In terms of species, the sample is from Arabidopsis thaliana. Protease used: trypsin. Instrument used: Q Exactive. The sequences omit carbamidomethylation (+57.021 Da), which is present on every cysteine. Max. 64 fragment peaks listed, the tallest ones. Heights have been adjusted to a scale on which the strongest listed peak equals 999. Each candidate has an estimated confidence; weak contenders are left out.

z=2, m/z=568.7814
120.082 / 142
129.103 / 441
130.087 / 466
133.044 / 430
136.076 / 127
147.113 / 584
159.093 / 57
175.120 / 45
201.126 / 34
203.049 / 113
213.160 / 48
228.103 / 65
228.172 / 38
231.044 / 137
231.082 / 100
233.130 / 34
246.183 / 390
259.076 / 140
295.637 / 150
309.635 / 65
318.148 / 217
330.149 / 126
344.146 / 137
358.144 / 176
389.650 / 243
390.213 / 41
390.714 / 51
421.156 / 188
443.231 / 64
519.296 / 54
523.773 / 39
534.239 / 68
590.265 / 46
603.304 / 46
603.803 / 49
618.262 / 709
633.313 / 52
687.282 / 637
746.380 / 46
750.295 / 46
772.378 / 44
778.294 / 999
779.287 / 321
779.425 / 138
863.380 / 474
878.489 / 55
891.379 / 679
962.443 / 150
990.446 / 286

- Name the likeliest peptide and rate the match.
  M[Oxidation]E[Dehydrated]VPYCIVK (90%)

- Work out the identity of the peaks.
  147.11 y1+, 246.18 y2+, 519.30 y4+, 779.43 y6+, 390.21 y6++, 878.49 y7+, 259.08 b2+, 358.14 b3+, 618.26 b5+, 778.29 b6+, 891.38 b7+, 990.45 b8+, 129.10 y1-H2O+, 130.09 y1-NH3+, 228.17 y2-H2O+, 231.08 a2+, 330.15 a3+, 590.27 a5+, 750.30 a6+, 863.38 a7+, 213.16 internal IV, 421.16 internal PYC, 534.24 internal PYCI, 633.31 internal PYCIV, 133.04 imm C(cam), 136.08 imm Y

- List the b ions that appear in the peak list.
  b2, b3, b5, b6, b7 and b8.